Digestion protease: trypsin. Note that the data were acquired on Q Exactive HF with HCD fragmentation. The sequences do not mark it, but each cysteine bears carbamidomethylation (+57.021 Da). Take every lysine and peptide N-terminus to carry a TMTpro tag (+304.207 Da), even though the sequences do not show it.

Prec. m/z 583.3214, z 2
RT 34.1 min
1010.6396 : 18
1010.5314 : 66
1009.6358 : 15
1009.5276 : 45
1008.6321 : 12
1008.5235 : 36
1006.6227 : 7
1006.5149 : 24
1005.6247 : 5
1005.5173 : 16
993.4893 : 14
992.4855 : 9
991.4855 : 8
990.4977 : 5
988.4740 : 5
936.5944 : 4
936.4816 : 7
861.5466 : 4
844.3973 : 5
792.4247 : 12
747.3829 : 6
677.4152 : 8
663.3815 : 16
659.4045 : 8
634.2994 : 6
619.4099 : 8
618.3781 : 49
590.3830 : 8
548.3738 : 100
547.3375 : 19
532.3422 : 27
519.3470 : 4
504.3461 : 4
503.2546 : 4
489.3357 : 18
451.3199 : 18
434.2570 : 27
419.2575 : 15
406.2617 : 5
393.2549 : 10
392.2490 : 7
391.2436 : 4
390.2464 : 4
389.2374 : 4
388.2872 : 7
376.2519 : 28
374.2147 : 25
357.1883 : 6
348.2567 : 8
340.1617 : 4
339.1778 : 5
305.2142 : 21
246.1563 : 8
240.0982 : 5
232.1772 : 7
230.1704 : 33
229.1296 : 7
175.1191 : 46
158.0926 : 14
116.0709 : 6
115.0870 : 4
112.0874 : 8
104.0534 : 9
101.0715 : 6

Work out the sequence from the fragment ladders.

The precursor ion (m/z 583.3214, charge 2+) has a neutral mass of 1164.628 Da.

We read the y series from the C-terminus, starting from water plus a proton (19.018):
y1 175.1191: +156.1013 = R
y2 246.1563: +71.0372 = A
y3 374.2147: +128.0584 = Q
y4 503.2546: +129.0399 = E
y5 634.2994: +131.0448 = M
y6 747.3829: +113.0835 = L/I
Remaining mass between the last y ion and MH+: 418.25 = N with the terminal +304.21

Stepping through the b ions from the N-terminus, beginning from a proton (1.007):
b1 419.2575: +418.2502 = N with the terminal +304.21
b2 532.3422: +113.0847 = L/I
b3 663.3815: +131.0393 = M
b4 792.4247: +129.0432 = E
From the final b ion to the full peptide (MH+, water subtracted): 355.20 = a gap (residues unknown)

NLMEQAR is the matched peptide, and its calculated mass is 1164.625 Da. The steps do not tell L from I, so the letters chosen there are not shown by the ladders.

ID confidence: 0.99
Peak labels: imm Q (101.0715); imm M (104.0534); imm R-NH3 (112.0874); y(1)-NH3 (158.0926); y(1) (175.1191); y(2)-NH3 (229.1296); y(2) (246.1563); tag ion (305.2142); y(3)-NH3 (357.1883); y(3) (374.2147); b(1) (419.2575); y(4) (503.2546); a(2) (504.3461); b(2) (532.3422); y(5) (634.2994); b(3) (663.3815); y(6) (747.3829); b(4) (792.4247)